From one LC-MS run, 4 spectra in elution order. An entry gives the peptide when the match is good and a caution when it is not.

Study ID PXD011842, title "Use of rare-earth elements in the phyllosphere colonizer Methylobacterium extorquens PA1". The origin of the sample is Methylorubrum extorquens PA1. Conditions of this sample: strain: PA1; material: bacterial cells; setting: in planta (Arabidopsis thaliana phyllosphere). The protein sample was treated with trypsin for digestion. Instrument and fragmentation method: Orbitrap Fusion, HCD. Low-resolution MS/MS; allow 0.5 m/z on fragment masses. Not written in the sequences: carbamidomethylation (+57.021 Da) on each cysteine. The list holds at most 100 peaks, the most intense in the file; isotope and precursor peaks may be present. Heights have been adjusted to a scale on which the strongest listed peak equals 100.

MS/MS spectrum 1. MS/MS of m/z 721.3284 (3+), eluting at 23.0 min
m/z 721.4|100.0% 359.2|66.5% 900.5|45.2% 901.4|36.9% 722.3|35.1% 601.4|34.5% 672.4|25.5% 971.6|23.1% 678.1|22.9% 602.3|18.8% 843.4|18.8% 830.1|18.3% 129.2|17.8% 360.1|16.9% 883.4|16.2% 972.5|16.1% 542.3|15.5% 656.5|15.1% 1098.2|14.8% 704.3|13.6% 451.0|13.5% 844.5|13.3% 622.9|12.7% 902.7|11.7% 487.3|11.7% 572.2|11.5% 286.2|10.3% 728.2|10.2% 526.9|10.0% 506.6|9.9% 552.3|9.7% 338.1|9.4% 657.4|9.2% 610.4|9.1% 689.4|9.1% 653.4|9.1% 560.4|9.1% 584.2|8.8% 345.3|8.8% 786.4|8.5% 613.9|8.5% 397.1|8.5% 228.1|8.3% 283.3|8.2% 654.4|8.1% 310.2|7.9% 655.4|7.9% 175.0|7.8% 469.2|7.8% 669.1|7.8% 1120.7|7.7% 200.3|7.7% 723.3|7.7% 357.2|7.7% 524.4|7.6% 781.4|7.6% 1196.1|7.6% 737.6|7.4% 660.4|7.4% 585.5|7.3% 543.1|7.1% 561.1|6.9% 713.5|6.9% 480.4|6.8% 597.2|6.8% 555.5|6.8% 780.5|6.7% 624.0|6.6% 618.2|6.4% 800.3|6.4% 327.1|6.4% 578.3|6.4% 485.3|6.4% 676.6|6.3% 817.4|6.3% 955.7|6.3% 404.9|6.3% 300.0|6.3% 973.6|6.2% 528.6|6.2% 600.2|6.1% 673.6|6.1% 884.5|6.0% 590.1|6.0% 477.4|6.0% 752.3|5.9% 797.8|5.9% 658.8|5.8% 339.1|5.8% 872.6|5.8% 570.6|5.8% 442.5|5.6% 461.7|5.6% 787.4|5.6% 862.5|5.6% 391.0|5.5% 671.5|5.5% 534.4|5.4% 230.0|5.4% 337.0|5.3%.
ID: GSTGADTVQTNSAAGGN(deam)ANQPSR
Confidence: 60%
Runners-up: GSTGADTVQTN(deam)SAAGGNANQPSR (25%)
The peaks do not settle the modification site.
Ion assignments (best match):
ion	m/z
y3	359.2
b10-H2O	900.5
y9	901.4
y5	601.4
y6	672.4
y3 isotope	360.1
y9-H2O	883.4
y10	972.5
b20^2	902.7
y4	487.3
b8	689.4
b12^2	560.4
b18^2	781.4
y15^2	737.6
b9	817.4
y10 isotope	973.6
y6^2	337.0

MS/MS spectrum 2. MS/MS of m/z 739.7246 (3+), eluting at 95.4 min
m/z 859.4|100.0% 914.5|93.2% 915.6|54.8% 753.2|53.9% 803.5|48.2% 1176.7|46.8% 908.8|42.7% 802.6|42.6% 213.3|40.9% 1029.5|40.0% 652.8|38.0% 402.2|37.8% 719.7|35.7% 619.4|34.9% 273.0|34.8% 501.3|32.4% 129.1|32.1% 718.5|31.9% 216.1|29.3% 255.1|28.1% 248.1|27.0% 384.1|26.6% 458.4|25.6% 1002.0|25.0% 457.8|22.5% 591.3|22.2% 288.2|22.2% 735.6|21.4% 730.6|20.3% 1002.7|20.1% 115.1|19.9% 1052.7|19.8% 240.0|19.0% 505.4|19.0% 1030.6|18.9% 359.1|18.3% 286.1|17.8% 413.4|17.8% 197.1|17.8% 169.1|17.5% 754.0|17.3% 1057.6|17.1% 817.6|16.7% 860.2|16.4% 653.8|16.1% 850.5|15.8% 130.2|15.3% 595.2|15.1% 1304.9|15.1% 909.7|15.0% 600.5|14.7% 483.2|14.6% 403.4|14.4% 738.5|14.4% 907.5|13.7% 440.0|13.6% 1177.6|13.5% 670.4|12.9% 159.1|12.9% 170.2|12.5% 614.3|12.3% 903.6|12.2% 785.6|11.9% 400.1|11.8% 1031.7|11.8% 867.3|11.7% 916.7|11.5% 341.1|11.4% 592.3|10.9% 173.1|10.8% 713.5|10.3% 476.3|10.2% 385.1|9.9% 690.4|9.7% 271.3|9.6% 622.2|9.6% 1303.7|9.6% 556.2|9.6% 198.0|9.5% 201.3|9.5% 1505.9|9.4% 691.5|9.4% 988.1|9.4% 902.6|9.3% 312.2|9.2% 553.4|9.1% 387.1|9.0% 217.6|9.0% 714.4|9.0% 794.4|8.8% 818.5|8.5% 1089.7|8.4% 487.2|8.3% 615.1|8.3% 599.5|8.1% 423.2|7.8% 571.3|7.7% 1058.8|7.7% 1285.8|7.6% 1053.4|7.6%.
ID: (carb)-ATGEVLVAEKFDPVVNWATK
Confidence: 65%
Runners-up: none
Ion assignments:
ion	m/z
y15^2	859.4
y8	914.5
y8 isotope	915.6
y13^2	753.2
y10	1176.7
y16^2	908.8
y14^2	802.6
y9	1029.5
b4	402.2
y5	619.4
b3	273.0
b5	501.3
y1-H2O	129.1
y6	718.5
b2	216.1
y2	248.1
b4-H2O	384.1
b1	115.1
y4	505.4
y9 isotope	1030.6
y7	817.6
y10 isotope	1177.6
imm(W)	159.1
b6	614.3
b7	713.5
b4-H2O isotope	385.1
b12	1303.7
y7 isotope	818.5
y4-H2O	487.2
b12-H2O	1285.8

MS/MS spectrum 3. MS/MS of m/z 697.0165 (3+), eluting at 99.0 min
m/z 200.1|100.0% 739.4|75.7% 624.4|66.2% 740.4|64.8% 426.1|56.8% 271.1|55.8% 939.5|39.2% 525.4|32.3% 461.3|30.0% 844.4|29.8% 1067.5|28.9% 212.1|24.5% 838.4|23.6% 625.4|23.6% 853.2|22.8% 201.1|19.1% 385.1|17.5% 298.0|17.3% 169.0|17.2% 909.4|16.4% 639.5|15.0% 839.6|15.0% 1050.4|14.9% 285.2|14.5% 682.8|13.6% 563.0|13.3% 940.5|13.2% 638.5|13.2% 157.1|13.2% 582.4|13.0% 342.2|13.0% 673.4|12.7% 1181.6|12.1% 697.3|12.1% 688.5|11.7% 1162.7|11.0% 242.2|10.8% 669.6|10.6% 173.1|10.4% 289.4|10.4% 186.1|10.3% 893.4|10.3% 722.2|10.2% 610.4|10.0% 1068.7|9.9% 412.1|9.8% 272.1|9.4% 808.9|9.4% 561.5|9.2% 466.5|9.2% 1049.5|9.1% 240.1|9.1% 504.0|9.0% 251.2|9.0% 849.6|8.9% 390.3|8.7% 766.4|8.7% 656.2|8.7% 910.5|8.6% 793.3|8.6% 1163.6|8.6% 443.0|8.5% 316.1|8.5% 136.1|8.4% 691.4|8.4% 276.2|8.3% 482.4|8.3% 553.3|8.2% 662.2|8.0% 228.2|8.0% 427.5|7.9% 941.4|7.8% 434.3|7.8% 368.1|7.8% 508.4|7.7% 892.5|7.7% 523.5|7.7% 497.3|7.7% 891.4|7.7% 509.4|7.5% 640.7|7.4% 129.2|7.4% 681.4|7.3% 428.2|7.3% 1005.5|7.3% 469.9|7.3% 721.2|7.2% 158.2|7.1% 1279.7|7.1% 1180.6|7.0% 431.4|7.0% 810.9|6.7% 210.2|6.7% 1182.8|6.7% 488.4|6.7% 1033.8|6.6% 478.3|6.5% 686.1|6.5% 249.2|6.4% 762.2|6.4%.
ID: (carb)-GVANPAEQVLQTVDYANTR
Confidence: 80%
Runners-up: none
Ion assignments:
ion	m/z
b2	200.1
y6	739.4
y5	624.4
b3	271.1
y8	939.5
y9-H2O^2 or a6	525.4
y4	461.3
y9	1067.5
y7	838.4
y5 isotope	625.4
y15^2	853.2
b4	385.1
b9	909.4
y8 isotope	940.5
y1-H2O	157.1
y9 isotope	1068.7
y9-H2O	1049.5
y3	390.3
b9 isotope	910.5
b8-NH3	793.3
imm(Y)	136.1
prec-H2O^3	691.4
y2	276.2
b6	553.3
b9-NH3	892.5
b9-H2O	891.4
b10-NH3	1005.5
y11	1279.7
y10	1180.6

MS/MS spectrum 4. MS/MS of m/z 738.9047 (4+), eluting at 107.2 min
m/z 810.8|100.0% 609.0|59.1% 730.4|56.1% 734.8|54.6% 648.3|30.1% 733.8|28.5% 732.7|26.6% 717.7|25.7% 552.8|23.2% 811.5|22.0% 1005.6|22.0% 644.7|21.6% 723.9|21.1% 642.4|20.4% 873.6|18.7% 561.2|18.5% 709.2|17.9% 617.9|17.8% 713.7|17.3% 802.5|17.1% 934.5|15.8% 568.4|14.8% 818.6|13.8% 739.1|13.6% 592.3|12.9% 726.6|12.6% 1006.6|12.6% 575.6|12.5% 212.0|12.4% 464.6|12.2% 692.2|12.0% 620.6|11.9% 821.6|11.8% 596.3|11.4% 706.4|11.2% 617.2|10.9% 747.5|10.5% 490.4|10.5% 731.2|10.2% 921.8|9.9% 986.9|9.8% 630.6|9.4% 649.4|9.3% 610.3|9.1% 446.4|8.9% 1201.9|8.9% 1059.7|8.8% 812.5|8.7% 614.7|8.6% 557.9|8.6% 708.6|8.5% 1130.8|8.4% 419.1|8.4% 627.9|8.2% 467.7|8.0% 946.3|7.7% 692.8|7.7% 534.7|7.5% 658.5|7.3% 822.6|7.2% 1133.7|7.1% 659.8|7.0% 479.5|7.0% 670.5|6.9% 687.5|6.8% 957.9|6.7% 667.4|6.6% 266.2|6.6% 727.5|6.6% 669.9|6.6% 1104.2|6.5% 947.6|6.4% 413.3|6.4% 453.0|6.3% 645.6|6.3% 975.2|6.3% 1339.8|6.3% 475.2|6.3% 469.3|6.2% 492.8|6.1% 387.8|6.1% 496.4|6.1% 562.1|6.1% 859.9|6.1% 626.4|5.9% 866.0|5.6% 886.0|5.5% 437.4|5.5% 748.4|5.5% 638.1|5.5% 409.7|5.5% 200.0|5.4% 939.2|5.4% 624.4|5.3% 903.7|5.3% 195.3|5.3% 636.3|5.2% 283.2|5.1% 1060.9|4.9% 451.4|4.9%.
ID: N(deam)NIHIIDLAQTVPALHAALQAVSDTVAR
Confidence: 30%
Runners-up: NN(deam)IHIIDLAQTVPALHAALQAVSDTVAR (15%); NNIHIIDLAQ(deam)TVPALHAALQAVSDTVAR (5%)
The peaks do not settle the modification site.
Ion assignments (best match):
ion	m/z
y16^2	810.8
y7-NH3 or b21-H2O^3	730.4
prec-H2O^4	734.8
y6	648.3
b9	1005.6
y5	561.2
b11^2	617.9
b8	934.5
y8	818.6
y14^2	726.6
b9 isotope	1006.6
b2-H2O	212.0
b6	706.4
y7	747.5
y6 isotope	649.4
y4	446.4
b8^2	467.7
b10	1133.7
b12^2	667.4
b18^2	947.6
y5 isotope	562.1
y17^2	859.9
y7 isotope	748.4
y8^2	409.7